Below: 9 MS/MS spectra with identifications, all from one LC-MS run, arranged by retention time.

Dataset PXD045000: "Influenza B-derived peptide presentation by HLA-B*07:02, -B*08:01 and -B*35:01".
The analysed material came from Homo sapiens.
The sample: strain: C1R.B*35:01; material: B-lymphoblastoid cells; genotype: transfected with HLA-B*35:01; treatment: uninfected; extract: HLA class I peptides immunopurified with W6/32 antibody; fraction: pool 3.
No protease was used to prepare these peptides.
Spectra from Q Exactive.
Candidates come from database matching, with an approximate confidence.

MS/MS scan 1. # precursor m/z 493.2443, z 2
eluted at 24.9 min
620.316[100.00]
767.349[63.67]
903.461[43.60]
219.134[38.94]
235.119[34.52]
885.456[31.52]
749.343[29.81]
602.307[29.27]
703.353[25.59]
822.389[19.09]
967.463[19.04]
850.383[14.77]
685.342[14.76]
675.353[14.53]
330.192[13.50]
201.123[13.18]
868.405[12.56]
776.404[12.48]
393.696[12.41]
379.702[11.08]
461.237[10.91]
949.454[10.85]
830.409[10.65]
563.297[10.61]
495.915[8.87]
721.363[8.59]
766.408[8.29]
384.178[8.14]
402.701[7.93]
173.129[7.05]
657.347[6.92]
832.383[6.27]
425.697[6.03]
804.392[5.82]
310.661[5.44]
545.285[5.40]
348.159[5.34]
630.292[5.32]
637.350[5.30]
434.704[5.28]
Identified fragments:
* 201.123 = y2-H2O
* 219.134 = y2
* 235.119 = b2
* 310.661 = b7 2+
* 330.192 = b3-H2O
* 348.159 = y3-H2O
* 384.178 = b8 2+
* 425.697 = b9-H2O 2+
* 434.704 = b9 2+
* 545.285 = b6-H2O
* 563.297 = b6
* 602.307 = b7-H2O
* 620.316 = b7
* 703.353 = b8-CH4SO
* 749.343 = b8-H2O
* 767.349 = b8
* 830.409 = y9-H2O
* 850.383 = b9-H2O
* 868.405 = b9
ID: HPLTGGGM[Oxidation]TV - 99%

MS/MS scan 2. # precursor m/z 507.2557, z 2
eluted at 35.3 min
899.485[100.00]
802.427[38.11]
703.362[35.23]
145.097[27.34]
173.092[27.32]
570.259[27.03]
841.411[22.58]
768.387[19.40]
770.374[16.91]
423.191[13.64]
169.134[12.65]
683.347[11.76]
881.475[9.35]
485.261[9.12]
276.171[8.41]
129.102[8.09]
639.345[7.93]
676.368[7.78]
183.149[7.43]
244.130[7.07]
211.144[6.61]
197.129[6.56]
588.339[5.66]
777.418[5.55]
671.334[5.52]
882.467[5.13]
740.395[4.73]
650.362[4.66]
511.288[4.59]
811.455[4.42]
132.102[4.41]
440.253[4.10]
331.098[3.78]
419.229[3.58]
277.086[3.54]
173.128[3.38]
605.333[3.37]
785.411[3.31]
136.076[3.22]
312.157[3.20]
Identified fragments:
* 145.097 = a2
* 173.092 = b2
* 244.130 = b3
* 277.086 = y2-H2O
* 419.229 = internal ASLF
* 423.191 = y3
* 570.259 = y4
* 683.347 = y5
* 770.374 = y6
* 777.418 = y7-CH4SO
* 841.411 = y7
ID: TAASLFKEM[Oxidation] - 99%
Likely co-fragmented peptide: LPVDKAQEL, 2+, precursor 506.79. Ions: y1 132.102, b2 211.144, y5 588.339, y6 703.362, y7 802.427, b8 881.475, y8 899.485

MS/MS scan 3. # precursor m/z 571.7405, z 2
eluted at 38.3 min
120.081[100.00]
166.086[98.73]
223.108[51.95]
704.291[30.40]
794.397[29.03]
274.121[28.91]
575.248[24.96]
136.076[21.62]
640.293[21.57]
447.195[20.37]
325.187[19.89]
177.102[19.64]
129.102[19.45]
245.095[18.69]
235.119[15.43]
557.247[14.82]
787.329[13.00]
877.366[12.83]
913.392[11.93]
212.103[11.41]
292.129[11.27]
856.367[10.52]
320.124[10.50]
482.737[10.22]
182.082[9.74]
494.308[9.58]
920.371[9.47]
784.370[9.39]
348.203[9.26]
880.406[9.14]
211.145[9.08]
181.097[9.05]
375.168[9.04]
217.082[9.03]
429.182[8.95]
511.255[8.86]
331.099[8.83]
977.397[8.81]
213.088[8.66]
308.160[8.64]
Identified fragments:
* 120.081 = imm(F)
* 166.086 = y1
* 181.097 = b2-CH4SO
* 217.082 = internal TD
* 223.108 = y2
* 245.095 = b2
* 320.124 = y3-H2O
* 429.182 = b4-H2O
* 447.195 = b4
* 557.247 = b5-H2O
* 575.248 = b5
* 640.293 = b6-CH4SO
* 704.291 = b6
* 787.329 = b7-H2O
* 856.367 = b8-CH4SO
* 913.392 = b9-CH4SO
* 920.371 = b8
* 977.397 = b9
ID: M[Oxidation]PTTQETDGF - 99%

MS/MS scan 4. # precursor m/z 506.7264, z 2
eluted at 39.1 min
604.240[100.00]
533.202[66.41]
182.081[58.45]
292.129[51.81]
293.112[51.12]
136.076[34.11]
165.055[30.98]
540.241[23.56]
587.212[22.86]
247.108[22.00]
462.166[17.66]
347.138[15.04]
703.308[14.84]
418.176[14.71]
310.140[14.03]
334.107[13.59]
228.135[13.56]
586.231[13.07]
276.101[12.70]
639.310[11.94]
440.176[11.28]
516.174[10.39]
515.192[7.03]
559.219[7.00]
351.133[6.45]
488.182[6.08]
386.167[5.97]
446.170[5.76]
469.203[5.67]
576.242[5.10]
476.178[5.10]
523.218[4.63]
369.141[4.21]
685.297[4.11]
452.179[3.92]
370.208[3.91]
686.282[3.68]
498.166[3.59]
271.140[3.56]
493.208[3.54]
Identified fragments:
* 136.076 = imm(Y)
* 182.081 = y1
* 228.135 = internal VQ
* 271.140 = internal QAA
* 276.101 = internal M[Oxidation]Q
* 292.129 = y2-H2O
* 293.112 = y2-NH3
* 310.140 = y2
* 334.107 = b3
* 347.138 = internal AM[Oxidation]Q
* 370.208 = internal QAAV
* 418.176 = internal AM[Oxidation]QA
* 462.166 = b4
* 469.203 = b5-CH4SO
* 515.192 = b5-H2O
* 516.174 = b5-NH3
* 533.202 = b5
* 540.241 = b6-CH4SO
* 576.242 = a6
* 586.231 = b6-H2O
* 587.212 = b6-NH3
* 604.240 = b6
* 639.310 = b7-CH4SO
* 685.297 = b7-H2O
* 686.282 = b7-NH3
* 703.308 = b7
ID: DAM[Oxidation]QAAVQY - 99%

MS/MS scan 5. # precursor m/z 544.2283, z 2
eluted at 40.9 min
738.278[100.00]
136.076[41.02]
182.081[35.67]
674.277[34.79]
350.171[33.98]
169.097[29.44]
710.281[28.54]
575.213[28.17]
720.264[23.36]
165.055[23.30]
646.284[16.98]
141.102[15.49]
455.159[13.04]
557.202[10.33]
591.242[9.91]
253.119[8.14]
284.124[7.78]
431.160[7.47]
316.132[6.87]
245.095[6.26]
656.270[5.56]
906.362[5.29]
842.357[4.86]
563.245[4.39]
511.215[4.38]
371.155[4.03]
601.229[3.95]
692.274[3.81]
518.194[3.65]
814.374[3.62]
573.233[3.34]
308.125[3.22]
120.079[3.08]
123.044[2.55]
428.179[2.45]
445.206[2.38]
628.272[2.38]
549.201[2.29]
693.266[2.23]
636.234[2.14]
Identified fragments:
* 136.076 = imm(Y)
* 141.102 = internal PA-CO
* 169.097 = internal PA
* 182.081 = y1
* 245.095 = b2
* 253.119 = y2
* 284.124 = internal PAD
* 308.125 = internal SGY
* 316.132 = b3
* 350.171 = y3
* 371.155 = internal PADS
* 428.179 = internal PADSG
* 431.160 = b4
* 511.215 = b6-CH4SO
* 518.194 = b5
* 557.202 = b6-H2O
* 575.213 = b6
* 591.242 = internal PADSGY
* 674.277 = b7-CH4SO
* 710.281 = a7
* 720.264 = b7-H2O
* 738.278 = b7
* 906.362 = b9
ID: M[Oxidation]PADSGYPAY - 99%

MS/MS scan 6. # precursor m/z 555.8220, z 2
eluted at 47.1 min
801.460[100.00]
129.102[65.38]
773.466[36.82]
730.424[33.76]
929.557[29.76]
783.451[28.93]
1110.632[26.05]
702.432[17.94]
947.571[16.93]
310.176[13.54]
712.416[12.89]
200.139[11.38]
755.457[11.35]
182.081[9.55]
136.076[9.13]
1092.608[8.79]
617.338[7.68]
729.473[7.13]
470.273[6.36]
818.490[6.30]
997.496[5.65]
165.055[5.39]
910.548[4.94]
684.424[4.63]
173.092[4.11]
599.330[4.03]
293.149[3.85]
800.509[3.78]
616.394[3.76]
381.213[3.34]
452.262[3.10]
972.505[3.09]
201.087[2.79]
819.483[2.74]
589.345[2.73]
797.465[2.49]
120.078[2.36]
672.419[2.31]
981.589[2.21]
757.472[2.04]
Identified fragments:
* 120.078 = imm(F)
* 136.076 = imm(Y)
* 173.092 = a2
* 182.081 = y1
* 200.139 = internal AK
* 201.087 = b2
* 293.149 = y2-NH3
* 310.176 = y2
* 381.213 = y3
* 452.262 = b4-H2O
* 470.273 = b4
* 589.345 = a5
* 599.330 = b5-H2O
* 617.338 = b5
* 702.432 = a6
* 712.416 = b6-H2O
* 730.424 = b6
* 773.466 = a7
* 783.451 = b7-H2O
* 797.465 = y6
* 801.460 = b7
* 910.548 = y7
* 929.557 = b8
* 981.589 = y8
* 1110.632 = precursor
ID: EALRFLAKY - 99%

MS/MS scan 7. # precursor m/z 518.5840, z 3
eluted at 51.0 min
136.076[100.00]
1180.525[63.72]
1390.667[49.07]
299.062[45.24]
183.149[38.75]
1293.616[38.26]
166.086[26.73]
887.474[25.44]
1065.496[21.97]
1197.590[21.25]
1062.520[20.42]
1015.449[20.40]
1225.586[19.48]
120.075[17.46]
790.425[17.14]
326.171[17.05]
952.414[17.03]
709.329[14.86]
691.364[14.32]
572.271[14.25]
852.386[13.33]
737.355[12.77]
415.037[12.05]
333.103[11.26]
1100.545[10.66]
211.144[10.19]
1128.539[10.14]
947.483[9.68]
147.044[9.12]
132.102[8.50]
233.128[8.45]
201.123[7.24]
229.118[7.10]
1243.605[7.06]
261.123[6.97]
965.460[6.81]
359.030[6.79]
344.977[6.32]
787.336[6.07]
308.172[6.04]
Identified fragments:
* 136.076 = imm(Y)
* 166.086 = y1
* 183.149 = internal PI-CO
* 201.123 = internal ID-CO
* 211.144 = internal PI
* 229.118 = internal ID
* 233.128 = a2
* 261.123 = b2
* 326.171 = internal PID
* 572.271 = y4
* 709.329 = y5
* 952.414 = y7
* 1065.496 = y8
* 1180.525 = y9
* 1197.590 = a10
* 1225.586 = b10
* 1293.616 = y10
* 1390.667 = y11
ID: YPIDLNEHKDYF - 99%

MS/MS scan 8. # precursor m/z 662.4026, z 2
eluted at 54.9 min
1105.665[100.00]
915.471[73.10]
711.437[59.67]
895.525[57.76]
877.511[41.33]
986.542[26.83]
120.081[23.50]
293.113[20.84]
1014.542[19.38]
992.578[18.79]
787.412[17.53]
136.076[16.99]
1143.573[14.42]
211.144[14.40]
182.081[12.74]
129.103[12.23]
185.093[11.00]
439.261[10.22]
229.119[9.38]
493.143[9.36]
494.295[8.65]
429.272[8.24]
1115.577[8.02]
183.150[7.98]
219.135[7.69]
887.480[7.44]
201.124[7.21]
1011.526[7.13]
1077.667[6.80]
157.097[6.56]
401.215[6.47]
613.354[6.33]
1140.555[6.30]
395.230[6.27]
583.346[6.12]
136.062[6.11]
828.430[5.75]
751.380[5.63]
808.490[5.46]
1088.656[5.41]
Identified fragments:
* 183.150 = internal LP-CO
* 201.124 = y2-H2O
* 211.144 = internal LP
* 219.135 = y2
* 395.230 = internal LPSP
* 429.272 = y4
* 439.261 = b9-H2O 2+
* 494.295 = internal PSPLV
* 583.346 = internal PTLSAL
* 613.354 = y6
* 711.437 = b7
* 808.490 = b8
* 877.511 = b9-H2O
* 895.525 = b9
* 992.578 = b10
* 1077.667 = a11
* 1105.665 = b11
ID: KPTLSALPSPLVT - 90%
Likely co-fragmented peptide: SPEGRLFQVEY, 2+, precursor 662.83. Ions: y1 182.081, b2 185.093, b7 787.412, b8 915.471, y8 1011.526, b9 1014.542, b10 1143.573

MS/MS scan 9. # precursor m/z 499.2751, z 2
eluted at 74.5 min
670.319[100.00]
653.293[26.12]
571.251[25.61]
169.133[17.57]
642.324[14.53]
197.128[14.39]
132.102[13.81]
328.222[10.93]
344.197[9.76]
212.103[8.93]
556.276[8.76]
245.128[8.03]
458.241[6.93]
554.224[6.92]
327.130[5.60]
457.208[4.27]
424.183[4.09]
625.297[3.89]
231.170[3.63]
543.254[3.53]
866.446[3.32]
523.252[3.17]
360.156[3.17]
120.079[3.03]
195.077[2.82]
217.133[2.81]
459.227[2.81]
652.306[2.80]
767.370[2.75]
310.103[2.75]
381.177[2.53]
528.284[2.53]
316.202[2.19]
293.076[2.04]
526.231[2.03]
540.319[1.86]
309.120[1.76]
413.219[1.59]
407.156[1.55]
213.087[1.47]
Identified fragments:
* 120.079 = imm(F)
* 132.102 = y1
* 169.133 = internal VP-CO
* 195.077 = b2-NH3
* 197.128 = internal VP
* 212.103 = b2
* 213.087 = internal PD
* 217.133 = internal PF-CO
* 231.170 = y2
* 245.128 = internal PF
* 309.120 = b3-H2O
* 310.103 = b3-NH3
* 327.130 = b3
* 328.222 = y3
* 344.197 = internal PFV
* 360.156 = internal DPF
* 407.156 = b4-NH3
* 424.183 = b4
* 457.208 = internal PDPF
* 459.227 = internal DPFV
* 540.319 = internal PFVPV
* 543.254 = a5
* 554.224 = b5-NH3
* 556.276 = internal PDPFV
* 571.251 = b5
* 642.324 = a6
* 652.306 = b6-H2O
* 653.293 = b6-NH3
* 670.319 = b6
* 767.370 = b7
* 866.446 = b8
ID: NPDPFVPVL - 99%